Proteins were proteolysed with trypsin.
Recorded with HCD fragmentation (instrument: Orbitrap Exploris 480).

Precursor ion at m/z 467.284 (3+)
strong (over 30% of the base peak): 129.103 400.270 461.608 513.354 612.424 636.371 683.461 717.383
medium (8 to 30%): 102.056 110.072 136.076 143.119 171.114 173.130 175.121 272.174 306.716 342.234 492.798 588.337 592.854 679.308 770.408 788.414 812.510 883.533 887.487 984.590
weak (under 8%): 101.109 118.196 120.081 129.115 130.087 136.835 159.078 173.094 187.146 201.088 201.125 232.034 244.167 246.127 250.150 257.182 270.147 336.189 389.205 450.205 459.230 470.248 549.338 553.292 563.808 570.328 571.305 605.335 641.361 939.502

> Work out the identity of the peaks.
m/z 175.121: y1 +R
m/z 272.174: y2 +P
m/z 400.270: y3 +K
m/z 513.354: y4 +I
m/z 257.182: y4++
m/z 612.424: y5 +V
m/z 306.716: y5++
m/z 683.461: y6 +A
m/z 342.234: y6++
m/z 812.510: y7 +E
m/z 883.533: y8 +A
m/z 984.590: y9 +T
m/z 492.798: y9++
m/z 549.338: y10++ +L
m/z 592.854: y11++ +S
m/z 636.371: y12++ +S
m/z 588.337: b6
m/z 717.383: b7 +E
m/z 788.414: b8 +A
m/z 887.487: b9 +V
m/z 250.150: b5-H2O++
m/z 570.328: b6-H2O
m/z 571.305: b6-NH3
m/z 770.408: b8-H2O
m/z 101.109: a1
m/z 461.608: p-NH3+++
m/z 143.119: internal-AV-CO
m/z 171.114: internal-AV
m/z 173.094: internal-TA
m/z 173.130: internal-SL-CO
m/z 201.088: internal-AE
m/z 201.125: internal-SL
m/z 389.205: internal-SSLT
m/z 102.056: immonium E
m/z 129.115: immonium R

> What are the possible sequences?
KSSLTAEAVIKPR (prob. 99%)

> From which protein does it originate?
TIGR03960 family radical SAM protein (C3Y92_12395, A0A4P6I2C5, Solidesulfovibrio carbinolicus), residues 597 to 609.

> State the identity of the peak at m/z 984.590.
Ion y9 is the peak at m/z 984.590: the last 9 residues (TAEAVIKPR), charge 1+.

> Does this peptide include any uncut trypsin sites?
1 found, after K1.

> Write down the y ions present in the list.
y1, y2, y3, y4, y5, y6, y7, y8, y9, y10, y11 and y12.